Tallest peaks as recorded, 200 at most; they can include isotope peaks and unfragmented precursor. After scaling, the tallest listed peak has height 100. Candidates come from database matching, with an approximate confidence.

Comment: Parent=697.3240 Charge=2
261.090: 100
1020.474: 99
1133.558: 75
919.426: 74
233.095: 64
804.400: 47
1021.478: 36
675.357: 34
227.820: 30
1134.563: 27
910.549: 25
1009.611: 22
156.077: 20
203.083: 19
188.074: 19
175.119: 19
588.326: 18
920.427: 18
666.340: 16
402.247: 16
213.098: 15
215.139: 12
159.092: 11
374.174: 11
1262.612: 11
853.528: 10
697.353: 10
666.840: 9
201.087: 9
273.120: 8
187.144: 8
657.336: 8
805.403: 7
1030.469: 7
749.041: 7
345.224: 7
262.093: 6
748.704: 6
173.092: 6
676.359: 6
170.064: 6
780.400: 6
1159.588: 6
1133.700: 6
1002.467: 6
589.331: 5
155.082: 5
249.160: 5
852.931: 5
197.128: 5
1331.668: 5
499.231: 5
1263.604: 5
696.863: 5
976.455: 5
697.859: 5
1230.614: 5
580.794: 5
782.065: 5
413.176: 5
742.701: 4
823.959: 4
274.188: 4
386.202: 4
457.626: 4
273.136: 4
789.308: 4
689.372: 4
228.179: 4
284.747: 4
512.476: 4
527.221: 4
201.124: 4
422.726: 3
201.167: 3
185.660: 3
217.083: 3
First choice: MELTDESWGAVR
Conf.: 99%
Formula: C59H92N16O21S
Share of listed intensity explained: 66%
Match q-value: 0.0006
Residues the ladder does not order: none
Fragment matches: 159.092: imm(W), 175.119: y1, 187.144: LT-CO internal, 197.128: LT-H2O internal, 215.139: LT internal, 217.083: TD internal, 233.095: a2, 261.090: b2, 262.093: b2 isotope, 274.188: y2, 345.224: y3, 374.174: b3, 402.247: y4, 588.326: y5, 589.331: y5 isotope, 675.357: y6, 676.359: y6 isotope, 804.400: y7, 805.403: y7 isotope, 919.426: y8, 920.427: y8 isotope, 1002.467: y9-H2O, 1020.474: y9, 1021.478: y9 isotope, 1133.558: y10, 1134.563: y10 isotope, 1262.612: y11, 1263.604: y11 isotope

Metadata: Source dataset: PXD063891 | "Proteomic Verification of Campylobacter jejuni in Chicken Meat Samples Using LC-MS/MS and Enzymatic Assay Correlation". Colonies lysed in urea or SDS loading buffer with heat, short SDS-PAGE stacking into one band, in-gel trypsin digestion, desalting; nanoLC C18 20-min gradient, Orbitrap Exploris 240 positive mode DDA. Experimental condition: material: bacterial colonies isolated from retail chicken meat; medium: selective agar, microaerobic, 37 °C; extract: whole-cell lysate, in-gel trypsin digest. Protease: trypsin. Tandem mass spectra were obtained on Orbitrap Exploris 240.